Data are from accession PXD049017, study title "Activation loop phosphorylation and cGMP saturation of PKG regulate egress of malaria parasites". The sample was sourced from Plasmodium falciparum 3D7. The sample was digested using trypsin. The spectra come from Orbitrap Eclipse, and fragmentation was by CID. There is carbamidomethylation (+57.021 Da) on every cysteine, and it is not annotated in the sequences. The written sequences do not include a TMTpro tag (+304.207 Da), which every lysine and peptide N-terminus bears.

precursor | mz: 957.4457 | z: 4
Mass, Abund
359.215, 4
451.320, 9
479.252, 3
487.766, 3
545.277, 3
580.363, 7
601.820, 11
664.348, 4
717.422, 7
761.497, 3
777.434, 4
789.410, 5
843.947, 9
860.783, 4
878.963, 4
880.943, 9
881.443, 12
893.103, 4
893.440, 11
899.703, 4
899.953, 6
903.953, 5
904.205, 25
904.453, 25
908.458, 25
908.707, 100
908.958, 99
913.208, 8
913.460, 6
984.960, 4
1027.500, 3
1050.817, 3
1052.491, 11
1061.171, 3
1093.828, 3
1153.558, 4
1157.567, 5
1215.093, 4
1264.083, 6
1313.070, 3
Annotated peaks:
ion	m/z
y3++	359.215
y1	451.320
y5-NH3++	479.252
y5++	487.766
y6++	545.277
y2	580.363
y7++	601.820
b3	664.348
y3	717.422
b4	777.434
y10++	789.410
b9++	843.947
y12-H3PO4++	880.943
y12-H3PO4++ isotope	881.443
b11++	984.960
b6	1052.491
b16-H3PO4++	1264.083
b16++	1313.070
Interpretation: TEEICDTTKS[Phospho]DNS[Phospho]FLDIDQEHEK (0.75); TEEICDTT[Phospho]KSDNS[Phospho]FLDIDQEHEK (0.10); TEEICDT[Phospho]TKSDNS[Phospho]FLDIDQEHEK (0.10)
Protein match: Uncharacterized protein (PF3D7_0507800, Q8I425)
Residues: 167-189
Measured neutral mass: 3825.754 Da